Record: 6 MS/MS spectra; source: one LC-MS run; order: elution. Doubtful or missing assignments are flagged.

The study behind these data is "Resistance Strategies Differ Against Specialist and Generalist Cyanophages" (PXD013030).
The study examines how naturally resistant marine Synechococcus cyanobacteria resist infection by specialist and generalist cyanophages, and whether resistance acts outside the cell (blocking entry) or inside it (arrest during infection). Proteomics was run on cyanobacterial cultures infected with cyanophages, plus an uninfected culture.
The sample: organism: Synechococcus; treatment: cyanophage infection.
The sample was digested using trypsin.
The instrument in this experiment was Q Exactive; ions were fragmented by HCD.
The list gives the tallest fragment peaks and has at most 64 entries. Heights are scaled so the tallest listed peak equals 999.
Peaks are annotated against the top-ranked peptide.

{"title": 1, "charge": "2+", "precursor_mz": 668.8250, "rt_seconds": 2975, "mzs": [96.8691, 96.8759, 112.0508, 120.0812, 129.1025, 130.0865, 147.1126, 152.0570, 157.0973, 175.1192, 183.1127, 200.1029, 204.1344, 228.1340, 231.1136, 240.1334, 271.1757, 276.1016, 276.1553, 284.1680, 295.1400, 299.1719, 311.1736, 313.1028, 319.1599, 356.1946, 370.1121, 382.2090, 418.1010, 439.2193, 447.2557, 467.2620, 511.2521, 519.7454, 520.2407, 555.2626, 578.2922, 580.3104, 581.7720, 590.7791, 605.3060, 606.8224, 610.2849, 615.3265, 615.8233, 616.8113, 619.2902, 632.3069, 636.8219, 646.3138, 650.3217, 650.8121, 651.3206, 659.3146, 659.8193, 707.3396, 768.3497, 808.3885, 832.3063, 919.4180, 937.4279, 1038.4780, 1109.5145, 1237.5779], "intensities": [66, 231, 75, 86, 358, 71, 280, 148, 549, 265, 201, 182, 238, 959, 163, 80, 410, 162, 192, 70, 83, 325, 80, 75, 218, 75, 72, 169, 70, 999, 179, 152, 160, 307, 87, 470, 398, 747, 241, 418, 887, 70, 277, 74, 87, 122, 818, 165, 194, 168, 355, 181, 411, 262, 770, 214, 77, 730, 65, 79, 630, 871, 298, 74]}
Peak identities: {"y1 +K": 147.1126, "y2 +D(cam)": 319.1599, "y3 +K": 447.2557, "y4 +M": 578.2922, "y5 +E": 707.3396, "y6 +T": 808.3885, "y7 +E": 937.4279, "y8 +T": 1038.4780, "y8++": 519.7454, "y9 +A": 1109.5145, "y9++": 555.2626, "y10++ +A": 590.7791, "y11 +G": 1237.5779, "y11++": 619.2902, "b2 +VG": 157.0973, "b3 +A": 228.1340, "b4 +A": 299.1719, "y1-NH3": 130.0865, "y7-H2O": 919.4180, "y10-H2O++": 581.7720, "y11-H2O++": 610.2849, "b5-H2O": 382.2090, "b6-H2O": 511.2521, "a2": 129.1025, "a4": 271.1757, "p-H2O++": 659.8193, "internal GAA": 200.1029}
Possible identities:
  VGAATETEMKD(cam)K - 65%
  VGAATETEMK(cam)DK - 10%
The peaks do not settle the modification site.

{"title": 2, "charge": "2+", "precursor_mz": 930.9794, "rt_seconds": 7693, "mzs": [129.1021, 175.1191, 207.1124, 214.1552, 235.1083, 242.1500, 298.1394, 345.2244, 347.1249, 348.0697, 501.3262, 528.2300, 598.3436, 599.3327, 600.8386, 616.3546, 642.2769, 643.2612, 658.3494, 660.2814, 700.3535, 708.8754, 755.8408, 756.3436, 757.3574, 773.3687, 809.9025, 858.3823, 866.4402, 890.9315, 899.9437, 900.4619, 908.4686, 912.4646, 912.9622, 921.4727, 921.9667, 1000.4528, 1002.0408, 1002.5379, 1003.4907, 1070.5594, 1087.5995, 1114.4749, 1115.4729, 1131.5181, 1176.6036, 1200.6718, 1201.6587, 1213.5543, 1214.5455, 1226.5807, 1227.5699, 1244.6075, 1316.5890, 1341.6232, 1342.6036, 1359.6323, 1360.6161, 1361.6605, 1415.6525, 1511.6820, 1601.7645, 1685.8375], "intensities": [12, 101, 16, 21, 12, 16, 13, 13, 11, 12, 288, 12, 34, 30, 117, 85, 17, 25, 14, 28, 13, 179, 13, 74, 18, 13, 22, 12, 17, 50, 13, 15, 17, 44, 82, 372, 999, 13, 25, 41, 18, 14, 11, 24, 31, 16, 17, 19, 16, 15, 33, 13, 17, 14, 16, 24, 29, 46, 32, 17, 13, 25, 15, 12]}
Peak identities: {"y1 +R": 175.1191, "y4 +GLR": 501.3262, "y5 +N(deam)": 616.3546, "y10": 1200.6718, "y10++": 600.8386, "y11++ +D": 658.3494, "y12++ +T": 708.8754, "y14++ +SD": 809.9025, "y15++ +L": 866.4402, "b2 +QL": 242.1500, "b6": 660.2814, "b7 +I": 773.3687, "b10 +TEQ": 1131.5181, "b11 +I": 1244.6075, "b12 +N(deam)": 1359.6323, "b15 +GLR": 1685.8375, "y5-NH3": 599.3327, "y9-NH3": 1070.5594, "y14-NH3": 1601.7645, "b5-NH3": 528.2300, "b6-H2O": 642.2769, "b6-NH3": 643.2612, "b7-NH3": 756.3436, "b11-H2O": 1226.5807, "b11-NH3": 1227.5699, "b12-H2O": 1341.6232, "b12-NH3": 1342.6036, "a2": 214.1552, "p-H2O++": 921.4727, "p-NH3++": 921.9667}
Possible identities:
  QLSDTDITEQIN(deam)GLRR selected as M+1 - 90%
Order taken from the database: S3-D4, T8-Q10, G13-R15

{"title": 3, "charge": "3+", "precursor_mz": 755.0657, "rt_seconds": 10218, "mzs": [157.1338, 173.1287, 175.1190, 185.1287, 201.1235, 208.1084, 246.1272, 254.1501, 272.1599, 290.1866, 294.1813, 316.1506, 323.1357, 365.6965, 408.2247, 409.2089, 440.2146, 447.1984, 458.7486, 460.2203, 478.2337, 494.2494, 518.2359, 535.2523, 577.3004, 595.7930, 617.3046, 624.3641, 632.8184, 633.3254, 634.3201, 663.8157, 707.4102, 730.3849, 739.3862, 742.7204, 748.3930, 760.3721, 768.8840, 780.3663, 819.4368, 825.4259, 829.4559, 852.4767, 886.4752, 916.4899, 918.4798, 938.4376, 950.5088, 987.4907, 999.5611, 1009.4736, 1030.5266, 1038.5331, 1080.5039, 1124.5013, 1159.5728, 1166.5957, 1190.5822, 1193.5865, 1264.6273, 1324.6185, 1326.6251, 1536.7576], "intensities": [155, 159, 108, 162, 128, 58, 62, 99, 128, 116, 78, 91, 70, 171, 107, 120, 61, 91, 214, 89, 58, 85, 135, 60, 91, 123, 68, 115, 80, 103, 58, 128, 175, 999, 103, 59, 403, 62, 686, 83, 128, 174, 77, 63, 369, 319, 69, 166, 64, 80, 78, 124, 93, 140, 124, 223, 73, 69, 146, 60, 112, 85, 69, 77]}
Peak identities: {"y1 +R": 175.1190, "y5": 624.3641, "y6 +D": 739.3862, "y7 +I": 852.4767, "y9 +GE": 1038.5331, "y10 +Q": 1166.5957, "y11 +C(cam)": 1326.6251, "y11++": 663.8157, "y13 +PL": 1536.7576, "y13++": 768.8840, "y14++ +I": 825.4259, "y16++ +SV": 918.4798, "y13-NH3++": 760.3721, "b2-H2O": 208.1084, "b4-H2O": 408.2247, "b4-NH3": 409.2089, "b7-H2O": 707.4102, "p-H2O+++": 748.3930}
Possible identities:
  QPLSSVIPLC(cam)QGEIDHAIQR selected as M+2 - 99%
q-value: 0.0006 | Order taken from the database: Q1-S4, S5-V6, P8-L9, G12-E13, H16-Q19

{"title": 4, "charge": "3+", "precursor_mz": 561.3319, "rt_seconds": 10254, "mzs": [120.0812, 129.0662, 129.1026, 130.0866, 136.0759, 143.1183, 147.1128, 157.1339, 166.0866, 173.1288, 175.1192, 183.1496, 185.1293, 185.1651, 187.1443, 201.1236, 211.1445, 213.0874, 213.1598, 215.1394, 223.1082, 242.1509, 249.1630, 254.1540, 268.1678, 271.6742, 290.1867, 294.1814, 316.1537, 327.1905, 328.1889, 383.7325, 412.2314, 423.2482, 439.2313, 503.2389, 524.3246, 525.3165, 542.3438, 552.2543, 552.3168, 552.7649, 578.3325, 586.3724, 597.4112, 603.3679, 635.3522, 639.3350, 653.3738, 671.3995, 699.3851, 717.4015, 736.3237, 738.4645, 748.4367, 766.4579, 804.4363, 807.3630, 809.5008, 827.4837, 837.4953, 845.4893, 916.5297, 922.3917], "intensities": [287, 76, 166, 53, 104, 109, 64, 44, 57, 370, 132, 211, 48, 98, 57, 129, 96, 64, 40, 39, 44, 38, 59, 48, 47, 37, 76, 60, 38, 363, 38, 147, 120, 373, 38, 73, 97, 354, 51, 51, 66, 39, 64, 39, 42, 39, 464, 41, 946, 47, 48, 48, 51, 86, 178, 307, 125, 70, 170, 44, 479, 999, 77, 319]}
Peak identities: {"y1 +K": 147.1128, "y2 +F": 294.1814, "y6": 578.3325, "y7 +G": 635.3522, "y8 +L": 748.4367, "y9 +P": 845.4893, "y9++": 423.2482, "y10 +A": 916.5297, "b3 +(cam)-RPT": 412.2314, "b4 +I": 525.3165, "b5 +Q": 653.3738, "b5++": 327.1905, "b6 +L": 766.4579, "b6++": 383.7325, "b7 +A": 837.4953, "b9++ +PL": 524.3246, "y1-H2O": 129.1026, "y1-NH3": 130.0866, "b4-H2O++": 254.1540, "a6": 738.4645, "a7": 809.5008, "internal LA-CO": 157.1339, "internal PL-CO": 183.1496, "internal LA": 185.1293, "internal TI-CO": 187.1443, "internal PL": 211.1445, "internal TI": 215.1394, "internal IQ": 242.1509, "internal PLG": 268.1678, "internal PLGGGG": 439.2313, "imm(F)": 120.0812}
Possible identities:
  (cam)-RPTIQLAPLGGGGLFK - 70%

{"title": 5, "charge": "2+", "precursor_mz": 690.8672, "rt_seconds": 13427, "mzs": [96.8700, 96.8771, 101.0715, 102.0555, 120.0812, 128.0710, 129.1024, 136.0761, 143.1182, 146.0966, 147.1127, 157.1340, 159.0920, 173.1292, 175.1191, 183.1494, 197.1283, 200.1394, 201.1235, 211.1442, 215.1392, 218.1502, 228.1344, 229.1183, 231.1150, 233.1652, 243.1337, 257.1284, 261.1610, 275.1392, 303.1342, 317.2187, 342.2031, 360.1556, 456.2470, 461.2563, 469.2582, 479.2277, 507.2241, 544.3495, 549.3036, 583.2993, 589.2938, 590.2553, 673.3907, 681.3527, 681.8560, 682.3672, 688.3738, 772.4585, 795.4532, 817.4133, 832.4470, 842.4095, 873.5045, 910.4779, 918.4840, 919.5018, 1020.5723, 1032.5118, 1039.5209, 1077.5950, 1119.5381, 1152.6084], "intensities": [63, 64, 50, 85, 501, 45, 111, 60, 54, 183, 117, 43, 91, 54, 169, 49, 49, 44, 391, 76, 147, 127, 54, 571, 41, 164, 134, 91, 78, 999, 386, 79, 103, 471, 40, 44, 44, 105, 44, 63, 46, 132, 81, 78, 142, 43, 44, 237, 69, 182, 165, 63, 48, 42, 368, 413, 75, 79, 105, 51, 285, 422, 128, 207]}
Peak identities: {"y1 +R": 175.1191, "y3 +FF": 469.2582, "y4 +N": 583.2993, "y5 +V": 682.3672, "y6 +L": 795.4532, "y7 +N(deam)": 910.4779, "y8 +E": 1039.5209, "y9 +L": 1152.6084, "b2 +VE": 229.1183, "b3 +L": 342.2031, "b6-H2O": 681.3527, "a2": 201.1235, "p-H2O++": 681.8560, "imm(E)": 102.0555, "imm(F)": 120.0812}
Possible identities:
  VELEN(deam)LVNFFR - 90%
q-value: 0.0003 | Order taken from the database: V1-E2

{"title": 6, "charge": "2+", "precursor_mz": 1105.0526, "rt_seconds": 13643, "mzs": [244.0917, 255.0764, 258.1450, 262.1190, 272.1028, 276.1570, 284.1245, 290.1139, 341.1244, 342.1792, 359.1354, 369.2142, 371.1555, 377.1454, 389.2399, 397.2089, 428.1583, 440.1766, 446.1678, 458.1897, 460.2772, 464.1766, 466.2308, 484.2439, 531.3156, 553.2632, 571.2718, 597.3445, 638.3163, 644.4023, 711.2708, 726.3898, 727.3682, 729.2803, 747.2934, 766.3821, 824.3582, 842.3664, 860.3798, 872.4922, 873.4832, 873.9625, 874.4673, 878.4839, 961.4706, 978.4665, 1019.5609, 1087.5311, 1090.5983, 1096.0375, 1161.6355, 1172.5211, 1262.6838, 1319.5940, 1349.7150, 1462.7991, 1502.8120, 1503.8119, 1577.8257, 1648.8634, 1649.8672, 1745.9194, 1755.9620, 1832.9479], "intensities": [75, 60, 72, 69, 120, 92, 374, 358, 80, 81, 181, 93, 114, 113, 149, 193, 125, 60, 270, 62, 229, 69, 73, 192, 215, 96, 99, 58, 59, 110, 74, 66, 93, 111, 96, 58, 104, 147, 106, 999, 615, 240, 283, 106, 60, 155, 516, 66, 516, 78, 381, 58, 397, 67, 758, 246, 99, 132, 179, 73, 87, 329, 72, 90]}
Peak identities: {"y2 +EK": 276.1570, "y3 +L": 389.2399, "y4 +A": 460.2772, "y5 +A": 531.3156, "y6 +L": 644.4023, "y8 +PM": 872.4922, "y9 +F": 1019.5609, "y10 +A": 1090.5983, "y11 +A": 1161.6355, "y12 +T": 1262.6838, "y13 +S": 1349.7150, "y14 +L": 1462.7991, "y15 +D": 1577.8257, "y16 +A": 1648.8634, "y17 +P": 1745.9194, "y18 +S": 1832.9479, "b2 +SW(ox)": 290.1139, "b3 +S": 377.1454, "b4 +S": 464.1766, "b7 +PAD": 747.2934, "b8 +L": 860.3798, "y2-H2O": 258.1450, "b2-H2O": 272.1028, "b3-H2O": 359.1354, "b4-H2O": 446.1678, "b7-H2O": 729.2803, "b8-H2O": 842.3664, "b12-H2O": 1172.5211, "b13-H2O": 1319.5940, "a2": 262.1190, "p-H2O++": 1096.0375, "internal PAD": 284.1245, "internal SPAD": 371.1555, "internal PADL": 397.2089, "internal PADLS": 484.2439, "internal PMLAAL": 597.3445, "y16 M+1": 1649.8672}
Possible identities:
  SW(ox)SSPADLSTAAFPMLAALEK - 75%